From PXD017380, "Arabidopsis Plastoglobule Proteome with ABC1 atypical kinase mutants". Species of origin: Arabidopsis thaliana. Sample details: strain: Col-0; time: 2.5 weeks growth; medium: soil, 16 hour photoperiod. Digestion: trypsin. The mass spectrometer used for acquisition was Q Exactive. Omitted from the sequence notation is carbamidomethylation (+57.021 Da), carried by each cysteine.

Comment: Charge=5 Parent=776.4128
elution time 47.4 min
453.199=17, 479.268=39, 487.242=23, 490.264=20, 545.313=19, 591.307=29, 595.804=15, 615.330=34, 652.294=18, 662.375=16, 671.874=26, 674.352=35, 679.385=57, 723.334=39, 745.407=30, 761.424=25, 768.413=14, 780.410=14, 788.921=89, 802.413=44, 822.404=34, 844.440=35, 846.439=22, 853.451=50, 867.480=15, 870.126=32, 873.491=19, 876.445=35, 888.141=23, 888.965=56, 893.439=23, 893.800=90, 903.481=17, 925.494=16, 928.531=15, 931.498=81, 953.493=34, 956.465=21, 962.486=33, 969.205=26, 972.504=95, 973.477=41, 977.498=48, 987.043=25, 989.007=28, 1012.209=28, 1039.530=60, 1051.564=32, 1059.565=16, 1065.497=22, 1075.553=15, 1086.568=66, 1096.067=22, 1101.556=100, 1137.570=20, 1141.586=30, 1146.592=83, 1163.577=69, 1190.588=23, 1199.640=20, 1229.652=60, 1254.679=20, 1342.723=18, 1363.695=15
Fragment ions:
mz,ion
1101.556,y9
972.504,y8
893.800,y24+++
788.921,y13++
1146.592,y20++
931.498,y25+++
1086.568,b9
1039.530,y18++
1229.652,y10
888.965,y15++
853.451,y14++
802.413,y6
973.477,b8
674.352,y5
844.440,b7
953.493,y16++
615.330,y10++
870.126,y23+++
1051.564,b19++
745.407,y12++
1012.209,y27+++
989.007,y17++
969.205,y26+++
671.874,y11++
987.043,b18++
487.242,b8++
1096.067,y19++
956.465,b8-NH3
1199.640,b10
545.313,y4
1342.723,y11
780.410,y13-NH3++
Possible peptides:
#1 TNKPQFQEIIASTKTLTAEAESFLKEGIQEQLER (prob. 0.99)
Modified residues: none
Calculated monoisotopic mass: 3877.0109 Da
Error: +4.3 ppm
Backbone bonds with an ion: 21 of 33
Measured neutral mass: 3877.028 Da
Order not shown by the fragments: T1-Q7, S12-K14, G27-I28, Q31-R34